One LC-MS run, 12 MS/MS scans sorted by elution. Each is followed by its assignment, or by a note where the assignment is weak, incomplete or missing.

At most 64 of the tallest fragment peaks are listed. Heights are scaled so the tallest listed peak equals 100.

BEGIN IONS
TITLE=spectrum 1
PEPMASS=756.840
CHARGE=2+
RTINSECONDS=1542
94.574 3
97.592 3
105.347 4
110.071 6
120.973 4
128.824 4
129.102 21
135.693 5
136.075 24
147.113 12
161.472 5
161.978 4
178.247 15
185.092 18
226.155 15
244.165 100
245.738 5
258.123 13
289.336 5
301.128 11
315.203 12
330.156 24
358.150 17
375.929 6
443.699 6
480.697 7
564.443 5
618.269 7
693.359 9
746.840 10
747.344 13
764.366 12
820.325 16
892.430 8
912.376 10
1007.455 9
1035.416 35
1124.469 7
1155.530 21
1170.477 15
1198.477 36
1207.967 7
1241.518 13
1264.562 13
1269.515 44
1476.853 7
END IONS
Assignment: H(cam)YPYSDGTGYAPK
Match probability: 0.65
Not ruled out: (cam)-HYPYSDGTGYAPK, probability 0.10
The peaks do not settle the modification site.
Marked peaks (best match):
y2 244.165
b11 1269.515
b10 1198.477
b9 1035.416
imm. Y 136.075
a2 330.156
y11 1155.530
y1-H2O 129.102
b2 358.150
b6 820.325
a10 1170.477
y2-H2O 226.155
a11 1241.518
y3 315.203
y1 147.113
y7 693.359
b8-H2O++ 480.697
b4 618.269
imm. H 110.071

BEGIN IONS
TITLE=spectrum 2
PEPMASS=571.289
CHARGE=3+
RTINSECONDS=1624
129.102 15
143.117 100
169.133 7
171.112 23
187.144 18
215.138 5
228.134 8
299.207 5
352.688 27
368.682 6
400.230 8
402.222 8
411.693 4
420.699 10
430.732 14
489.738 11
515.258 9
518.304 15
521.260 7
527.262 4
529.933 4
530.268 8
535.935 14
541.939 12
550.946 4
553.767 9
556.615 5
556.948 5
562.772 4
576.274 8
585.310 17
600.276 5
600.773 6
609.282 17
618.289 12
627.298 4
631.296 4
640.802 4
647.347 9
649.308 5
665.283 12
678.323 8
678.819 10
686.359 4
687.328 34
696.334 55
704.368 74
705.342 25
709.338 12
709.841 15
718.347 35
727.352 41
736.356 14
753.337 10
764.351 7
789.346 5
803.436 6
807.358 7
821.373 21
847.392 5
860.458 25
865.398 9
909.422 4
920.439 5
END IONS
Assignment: TITVEQGVGVGETNRK plus an aluminium ion in place of three protons (+23.958 Da), site not determined
Match probability: 0.90
Marked peaks:
y6 704.368
y6++ 352.688
y8 860.458
a2 187.144
y1-H2O 129.102
y4 518.304
y8++ 430.732
b7 753.337
y5 647.347
y3-NH3 400.230
y7++ 402.222
y7 803.436
b2 215.138
y12++ 649.308
y6-H2O 686.359
b9 909.422

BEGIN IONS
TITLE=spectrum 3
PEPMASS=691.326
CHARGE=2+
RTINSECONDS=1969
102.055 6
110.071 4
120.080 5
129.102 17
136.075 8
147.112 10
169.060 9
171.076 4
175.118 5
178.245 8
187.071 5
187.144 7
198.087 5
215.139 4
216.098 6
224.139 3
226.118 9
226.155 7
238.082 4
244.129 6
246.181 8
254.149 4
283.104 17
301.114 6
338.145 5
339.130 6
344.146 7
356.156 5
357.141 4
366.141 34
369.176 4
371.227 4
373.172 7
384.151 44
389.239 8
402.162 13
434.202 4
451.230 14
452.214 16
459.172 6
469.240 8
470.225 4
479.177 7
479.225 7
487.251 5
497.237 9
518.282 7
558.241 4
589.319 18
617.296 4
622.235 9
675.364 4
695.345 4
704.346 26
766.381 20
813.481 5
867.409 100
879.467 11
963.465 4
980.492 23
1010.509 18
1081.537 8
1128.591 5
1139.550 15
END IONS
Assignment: EGNTIYDAEE(me)VK
Match probability: 0.90
Marked peaks:
y7 867.409
b4-H2O 384.151
y6 704.346
y8 980.492
y5 589.319
b3-H2O 283.104
y1-H2O 129.102
b4 402.162
y1 147.112
b5-H2O 497.237
b2-H2O 169.060
y2 246.181
y9 1081.537
y3 389.239
imm. Y 136.075
y4 518.282
YDAE internal 479.177
AEE(me) internal 344.146
TI-CO internal 187.144
NT internal 216.098
b3 301.114
a1 102.055
DAEE(me) internal 459.172
b2 187.071
NT-H2O internal 198.087
y3-H2O 371.227
y8-NH3 963.465
TI internal 215.139

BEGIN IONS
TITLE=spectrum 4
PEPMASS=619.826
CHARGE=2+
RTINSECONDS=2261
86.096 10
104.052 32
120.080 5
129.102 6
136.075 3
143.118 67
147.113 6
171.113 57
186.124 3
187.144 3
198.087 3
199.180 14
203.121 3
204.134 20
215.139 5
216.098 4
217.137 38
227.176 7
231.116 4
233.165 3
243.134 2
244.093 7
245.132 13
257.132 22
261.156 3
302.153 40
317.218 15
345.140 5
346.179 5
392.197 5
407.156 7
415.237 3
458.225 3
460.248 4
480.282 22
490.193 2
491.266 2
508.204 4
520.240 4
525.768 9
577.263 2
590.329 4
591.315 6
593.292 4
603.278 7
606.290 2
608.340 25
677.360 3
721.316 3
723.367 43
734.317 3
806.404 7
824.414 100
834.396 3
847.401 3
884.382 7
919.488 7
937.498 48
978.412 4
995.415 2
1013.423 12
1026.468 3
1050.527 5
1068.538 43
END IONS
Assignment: AVMLTN(deam)QYLGK
Match probability: 0.99
Marked peaks:
y7 824.414
a2 143.118
b2 171.113
y8 937.498
y9 1068.538
y6 723.367
b3 302.153
ML-CO internal 217.137
imm. M 104.052
y5 608.340
y4 480.282
y2 204.134
y3 317.218
ML internal 245.132
imm. L/I 86.096
y9-H2O++ 525.768
N(deam)QY internal 407.156
y8-H2O 919.488
y7-H2O 806.404
N(deam)Q internal 244.093
y5-NH3 591.315
y1-H2O 129.102
y1 147.113
TN(deam)Q internal 345.140
LT internal 215.139
MLT internal 346.179
y9-H2O 1050.527
TN(deam)QY internal 508.204
VM internal 231.116
N(deam)QYL internal 520.240
N(deam)Q-CO internal 216.098
y8-H2O++ 460.248
imm. Y 136.075
y2-H2O 186.124
b4 415.237
LT-CO internal 187.144
VM-CO internal 203.121
LTN(deam)Q internal 458.225

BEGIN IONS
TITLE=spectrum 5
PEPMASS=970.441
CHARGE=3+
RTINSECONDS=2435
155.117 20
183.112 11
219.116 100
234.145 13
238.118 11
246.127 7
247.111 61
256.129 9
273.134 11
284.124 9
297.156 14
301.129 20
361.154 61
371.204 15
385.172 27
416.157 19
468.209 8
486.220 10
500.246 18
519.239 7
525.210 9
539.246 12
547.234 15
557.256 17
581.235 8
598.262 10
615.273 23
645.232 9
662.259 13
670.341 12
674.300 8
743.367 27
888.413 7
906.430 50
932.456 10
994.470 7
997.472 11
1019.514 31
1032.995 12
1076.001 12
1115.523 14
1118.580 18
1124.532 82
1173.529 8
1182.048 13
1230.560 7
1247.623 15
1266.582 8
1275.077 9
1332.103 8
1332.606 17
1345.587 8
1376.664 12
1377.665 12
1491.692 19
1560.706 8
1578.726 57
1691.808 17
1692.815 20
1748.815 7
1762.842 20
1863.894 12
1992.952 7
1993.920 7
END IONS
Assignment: unidentified

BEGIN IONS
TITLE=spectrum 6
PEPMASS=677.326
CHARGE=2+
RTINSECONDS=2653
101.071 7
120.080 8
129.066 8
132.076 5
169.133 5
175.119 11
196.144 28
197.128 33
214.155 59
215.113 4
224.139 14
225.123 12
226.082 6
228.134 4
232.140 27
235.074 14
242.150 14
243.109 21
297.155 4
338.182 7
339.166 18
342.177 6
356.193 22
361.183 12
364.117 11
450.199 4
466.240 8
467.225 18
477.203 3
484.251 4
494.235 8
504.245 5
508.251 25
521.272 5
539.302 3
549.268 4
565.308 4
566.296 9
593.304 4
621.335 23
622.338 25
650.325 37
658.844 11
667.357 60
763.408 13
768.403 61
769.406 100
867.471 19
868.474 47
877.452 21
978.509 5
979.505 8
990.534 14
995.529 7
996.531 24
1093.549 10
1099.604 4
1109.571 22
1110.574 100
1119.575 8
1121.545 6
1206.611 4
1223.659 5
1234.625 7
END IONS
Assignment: M(ox)SELNIGVTW(diox)R
Match probability: 0.40
Marked peaks:
y5 650.325
y7 877.452
b2 235.074
y8 990.534
y6 763.408
b3 364.117
y1 175.119
y9 1119.575
y3 494.235
y10 1206.611
y4 593.304
b4 477.203

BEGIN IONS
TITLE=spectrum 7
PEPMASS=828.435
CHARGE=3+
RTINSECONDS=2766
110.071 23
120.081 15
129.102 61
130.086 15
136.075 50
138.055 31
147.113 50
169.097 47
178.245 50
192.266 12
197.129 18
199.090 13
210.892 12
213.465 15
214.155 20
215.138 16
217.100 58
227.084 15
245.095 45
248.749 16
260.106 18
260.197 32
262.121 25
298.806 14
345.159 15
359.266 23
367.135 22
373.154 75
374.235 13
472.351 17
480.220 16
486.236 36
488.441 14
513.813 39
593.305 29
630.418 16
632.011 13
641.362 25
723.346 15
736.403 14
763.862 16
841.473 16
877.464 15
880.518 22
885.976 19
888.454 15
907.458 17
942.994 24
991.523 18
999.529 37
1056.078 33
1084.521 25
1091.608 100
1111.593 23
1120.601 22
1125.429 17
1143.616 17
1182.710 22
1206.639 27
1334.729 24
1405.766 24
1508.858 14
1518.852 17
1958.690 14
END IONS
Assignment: (ac)-AMQIIDNHLAKDPNSYSALVLK
Match probability: 0.90
Marked peaks:
y10 1091.608
b3 373.154
y1-H2O 129.102
a2 217.100
imm. Y 136.075
y1 147.113
b2 245.095
y18++ 999.529
b4 486.236
y19++ 1056.078
y2 260.197
y11 1206.639
y13 1405.766
y12 1334.729
y17++ 942.994
y3 359.266
y20-NH3++ 1111.593
imm. H 110.071
DNH internal 367.135
y8 880.518
MQ internal 260.106
y4 472.351
y14 1518.852
IDNH internal 480.220
y6 630.418
b2-H2O 227.084
a3 345.159
y1-NH3 130.086

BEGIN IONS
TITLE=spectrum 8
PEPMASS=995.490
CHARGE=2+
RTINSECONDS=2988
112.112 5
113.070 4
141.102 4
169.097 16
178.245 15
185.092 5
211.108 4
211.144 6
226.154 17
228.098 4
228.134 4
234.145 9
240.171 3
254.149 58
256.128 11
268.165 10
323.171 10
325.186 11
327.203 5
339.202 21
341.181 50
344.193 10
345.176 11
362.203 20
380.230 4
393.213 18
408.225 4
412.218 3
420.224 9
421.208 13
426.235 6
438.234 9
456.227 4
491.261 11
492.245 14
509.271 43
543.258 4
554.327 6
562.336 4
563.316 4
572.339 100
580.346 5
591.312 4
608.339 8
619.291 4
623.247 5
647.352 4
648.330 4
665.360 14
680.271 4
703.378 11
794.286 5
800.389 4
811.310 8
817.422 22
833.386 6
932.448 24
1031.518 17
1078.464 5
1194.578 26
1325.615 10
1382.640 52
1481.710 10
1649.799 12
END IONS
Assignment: (+26)-INSPAVGMYVDNMPIQSK
Match probability: 0.80
Marked peaks:
y5 572.339
b2 254.149
y12 1382.640
b3 341.181
b5 509.271
y10 1194.578
y8 932.448
y7 817.422
PIQ internal 339.202
y3 362.203
y9 1031.518
a2 226.154
PA internal 169.097
b5-NH3 492.245
b7 665.360
b4-NH3 421.208
y15 1649.799
y6 703.378
y3-NH3 345.176
PAVG internal 325.186
SPA internal 256.128
b5-H2O 491.261
y11 1325.615
b3-H2O 323.171
PAV internal 268.165
y3-H2O 344.193
y13 1481.710
y2 234.145
b4-H2O 420.224
b4 438.234
b6 608.339
PIQS internal 426.235
PI internal 211.144
y5-H2O 554.327
a1 112.112
a6 580.346
SP internal 185.092
b6-NH3 591.312
b7-NH3 648.330
PAVGMY internal 619.291
b7-H2O 647.352
NMPI internal 456.227
PA-CO internal 141.102
AVG internal 228.134
y7-NH3 800.389

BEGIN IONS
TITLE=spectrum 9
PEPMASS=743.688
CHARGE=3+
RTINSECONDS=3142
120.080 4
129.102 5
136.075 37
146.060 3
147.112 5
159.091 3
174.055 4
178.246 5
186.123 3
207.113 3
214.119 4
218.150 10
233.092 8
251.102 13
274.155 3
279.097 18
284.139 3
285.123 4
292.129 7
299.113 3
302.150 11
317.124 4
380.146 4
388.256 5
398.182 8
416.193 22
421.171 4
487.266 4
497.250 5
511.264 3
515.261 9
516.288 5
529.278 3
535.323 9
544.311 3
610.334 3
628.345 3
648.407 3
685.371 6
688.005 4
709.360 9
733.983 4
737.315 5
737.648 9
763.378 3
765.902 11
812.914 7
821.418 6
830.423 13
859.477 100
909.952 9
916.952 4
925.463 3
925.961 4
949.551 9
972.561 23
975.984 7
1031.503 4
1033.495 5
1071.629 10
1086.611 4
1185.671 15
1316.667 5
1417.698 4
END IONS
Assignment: YDTW(kyn)ELTDDHGMLIFGIAK
Match probability: 0.90
Marked peaks:
imm. Y 136.075
b2 279.097
a2 251.102
y15++ 830.423
y14++ 765.902
y2 218.150
y5 535.323
y13++ 709.360
y9 949.551
y17++ 975.984
y15-H2O++ 821.418
y1 147.112
y18++ 1033.495
y4 388.256
y1-H2O 129.102
y12 1316.667
y16-NH3++ 916.952
y16++ 13C 925.961
y10 1086.611
imm. F 120.080
TW(kyn)E internal 421.171
b3 380.146
y16++ 925.463
y6 648.407
imm. W 159.091

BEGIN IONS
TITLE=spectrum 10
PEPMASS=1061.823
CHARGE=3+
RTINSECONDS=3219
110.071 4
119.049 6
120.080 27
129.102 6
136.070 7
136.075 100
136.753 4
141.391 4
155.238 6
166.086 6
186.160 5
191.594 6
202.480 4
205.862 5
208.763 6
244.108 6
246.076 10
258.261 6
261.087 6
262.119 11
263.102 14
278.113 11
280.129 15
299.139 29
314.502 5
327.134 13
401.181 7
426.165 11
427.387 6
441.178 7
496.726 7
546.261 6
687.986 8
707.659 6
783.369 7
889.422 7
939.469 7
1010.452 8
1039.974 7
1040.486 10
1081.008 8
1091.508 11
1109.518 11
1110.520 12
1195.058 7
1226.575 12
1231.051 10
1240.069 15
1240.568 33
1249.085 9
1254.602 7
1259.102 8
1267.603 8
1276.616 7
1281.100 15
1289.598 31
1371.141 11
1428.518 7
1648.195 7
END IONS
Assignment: EDKADKDAHVWGVNLDGNNVN(-nh3)FGVYYNF
Match probability: 0.15
Not ruled out: EDKADKDAHVWGVNLDGNN(-nh3)VNFGVYYNF, probability 0.10; EDKADKDAHVWGVNLDGN(-nh3)NVNFGVYYNF, probability 0.10
The peaks do not settle the modification site.
Marked peaks (best match):
imm. Y 136.075
b23++ 13C 1240.568
b24++ 1289.598
YY-CO internal 299.139
imm. F 120.080
y2 280.129
b23++ 1240.069
y2-NH3 263.102
YY internal 327.134
b10 13C 1110.520
b10 1109.518
y2-H2O 262.119
y3-NH3 426.165
b25++ 1371.141
YN internal 278.113
b10-H2O 1091.508
b23-H2O++ 1231.051
b9 1010.452
b20-NH3++ 1081.008
b9-H2O++ 496.726
b19++ 1039.974
YYN internal 441.178
b14++ 783.369
VN(-nh3)FG internal 401.181
WG internal 244.108
y1 166.086
b10-H2O++ 546.261
imm. H 110.071

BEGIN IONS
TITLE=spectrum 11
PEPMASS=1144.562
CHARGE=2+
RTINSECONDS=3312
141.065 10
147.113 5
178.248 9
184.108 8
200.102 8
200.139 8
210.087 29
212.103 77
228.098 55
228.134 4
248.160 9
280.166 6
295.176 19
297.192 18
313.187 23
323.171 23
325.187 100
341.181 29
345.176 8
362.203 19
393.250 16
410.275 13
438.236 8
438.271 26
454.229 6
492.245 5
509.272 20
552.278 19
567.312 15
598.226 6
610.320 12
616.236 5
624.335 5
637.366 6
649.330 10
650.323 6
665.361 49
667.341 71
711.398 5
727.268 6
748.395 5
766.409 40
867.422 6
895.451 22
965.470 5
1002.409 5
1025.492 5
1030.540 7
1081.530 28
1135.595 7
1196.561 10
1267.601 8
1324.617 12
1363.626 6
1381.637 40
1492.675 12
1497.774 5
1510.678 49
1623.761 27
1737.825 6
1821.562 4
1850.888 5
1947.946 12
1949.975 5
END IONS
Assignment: (+26)-GGSLPNLIEGGADWEVGTFNTK
Match probability: 0.90
Marked peaks:
LPN internal 325.187
PN internal 212.103
y6 667.341
b3 228.098
y14 1510.678
b7 665.361
y7 766.409
y13 1381.637
b4 341.181
b3-H2O 210.087
y9 1081.530
y15 1623.761
LPNL internal 438.271
b4-H2O 323.171
a4 313.187
y8 895.451
y4 509.272
b6 552.278
y3 362.203
PNLIE internal 567.312
y12 1324.617
y18 1947.946
y5 610.320
y14-H2O 1492.675
y10 1196.561
b2 141.065
y6-H2O 649.330
y2 248.160
PN-CO internal 184.108
y11 1267.601
a3 200.102
NL-CO internal 200.139
y3-NH3 345.176
b5 438.236
y13-H2O 1363.626
a7 637.366
y7-H2O 748.395
y18-H2O++ 965.470
y4-NH3 492.245
y1 147.113
PNLIEG internal 624.335
y17 1850.888
NL internal 228.134

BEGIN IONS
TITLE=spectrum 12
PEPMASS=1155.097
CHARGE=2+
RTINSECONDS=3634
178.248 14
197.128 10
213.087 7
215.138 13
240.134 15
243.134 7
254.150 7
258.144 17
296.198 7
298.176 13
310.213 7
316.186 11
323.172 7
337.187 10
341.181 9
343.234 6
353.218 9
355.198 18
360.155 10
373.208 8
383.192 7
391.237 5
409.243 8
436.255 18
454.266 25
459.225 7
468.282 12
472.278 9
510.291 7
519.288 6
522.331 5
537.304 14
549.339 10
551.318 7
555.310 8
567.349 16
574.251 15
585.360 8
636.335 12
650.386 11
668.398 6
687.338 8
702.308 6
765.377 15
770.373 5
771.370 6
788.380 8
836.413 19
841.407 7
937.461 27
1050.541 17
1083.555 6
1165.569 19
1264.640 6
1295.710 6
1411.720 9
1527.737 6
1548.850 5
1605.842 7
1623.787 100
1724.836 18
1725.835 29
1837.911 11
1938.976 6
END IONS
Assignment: VGTLTLTPDFVDITAEW(diox)SIAK
Match probability: 0.85
Marked peaks:
y14 1623.787
y15 13C 1725.835
y8 937.461
b5-H2O 454.266
y10 1165.569
y7 836.413
y15 1724.836
b3 258.144
y9 1050.541
b6-H2O 567.349
y6 765.377
PDFVD internal 574.251
b3-H2O 240.134
TL internal 215.138
TLT-H2O internal 298.176
y5 636.335
TLT internal 316.186
y16 1837.911
PDF internal 360.155
TL-H2O internal 197.128
b5 472.278
b4-H2O 353.218
y12 1411.720
GTLT internal 373.208
PDFVDI internal 687.338
b6 585.360
PDFV internal 459.225
PD internal 213.087
b7-H2O 668.398
y11 1264.640
y17 1938.976

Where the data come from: Taxonomy: Prevotella intermedia ATCC 25611 = DSM 20706. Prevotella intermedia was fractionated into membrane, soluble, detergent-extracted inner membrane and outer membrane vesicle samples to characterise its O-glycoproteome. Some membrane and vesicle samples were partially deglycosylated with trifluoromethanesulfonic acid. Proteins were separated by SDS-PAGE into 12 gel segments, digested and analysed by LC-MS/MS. The proteins were cleaved with trypsin. The peptides were measured on Orbitrap Fusion Lumos.